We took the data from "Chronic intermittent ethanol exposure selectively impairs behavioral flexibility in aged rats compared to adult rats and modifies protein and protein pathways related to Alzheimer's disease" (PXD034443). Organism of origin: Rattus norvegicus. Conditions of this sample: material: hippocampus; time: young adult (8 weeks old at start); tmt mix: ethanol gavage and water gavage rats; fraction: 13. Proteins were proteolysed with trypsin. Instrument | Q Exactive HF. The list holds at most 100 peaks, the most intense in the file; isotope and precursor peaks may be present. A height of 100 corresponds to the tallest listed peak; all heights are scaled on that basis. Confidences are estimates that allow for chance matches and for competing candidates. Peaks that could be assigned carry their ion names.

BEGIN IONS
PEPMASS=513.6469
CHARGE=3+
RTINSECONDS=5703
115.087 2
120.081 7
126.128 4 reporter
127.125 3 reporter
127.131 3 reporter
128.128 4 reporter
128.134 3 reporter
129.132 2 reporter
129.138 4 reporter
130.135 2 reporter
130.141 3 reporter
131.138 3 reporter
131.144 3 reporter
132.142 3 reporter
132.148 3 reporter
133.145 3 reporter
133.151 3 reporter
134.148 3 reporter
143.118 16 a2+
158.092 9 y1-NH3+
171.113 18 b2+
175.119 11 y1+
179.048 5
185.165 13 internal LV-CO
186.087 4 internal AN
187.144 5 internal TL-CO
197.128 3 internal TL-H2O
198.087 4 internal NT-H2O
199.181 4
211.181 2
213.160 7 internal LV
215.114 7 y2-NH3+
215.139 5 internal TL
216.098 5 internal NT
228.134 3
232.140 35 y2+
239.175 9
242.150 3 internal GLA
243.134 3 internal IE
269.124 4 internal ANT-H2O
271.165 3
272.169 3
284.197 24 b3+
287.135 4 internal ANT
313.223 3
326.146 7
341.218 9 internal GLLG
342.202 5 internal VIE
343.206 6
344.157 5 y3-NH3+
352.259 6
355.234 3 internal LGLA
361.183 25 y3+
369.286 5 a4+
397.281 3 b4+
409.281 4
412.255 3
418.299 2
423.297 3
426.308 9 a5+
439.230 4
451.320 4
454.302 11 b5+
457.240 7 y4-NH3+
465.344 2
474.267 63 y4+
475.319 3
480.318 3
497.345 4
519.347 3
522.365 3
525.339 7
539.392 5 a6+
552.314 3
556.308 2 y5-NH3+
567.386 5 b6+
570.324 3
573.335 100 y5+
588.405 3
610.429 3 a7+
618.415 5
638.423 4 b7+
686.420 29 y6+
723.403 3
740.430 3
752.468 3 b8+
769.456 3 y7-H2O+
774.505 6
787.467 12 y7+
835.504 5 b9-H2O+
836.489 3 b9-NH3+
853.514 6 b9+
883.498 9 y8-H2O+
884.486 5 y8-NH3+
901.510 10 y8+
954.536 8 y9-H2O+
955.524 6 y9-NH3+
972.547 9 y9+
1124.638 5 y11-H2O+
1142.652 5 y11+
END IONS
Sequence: LGLLGLANTLVIEGR
Confidence: 0.99
Monoisotopic mass: 1537.9192 Da; Error: -0.2 ppm; Matched intensity: 82%; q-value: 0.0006; Measured neutral mass: 1537.919 Da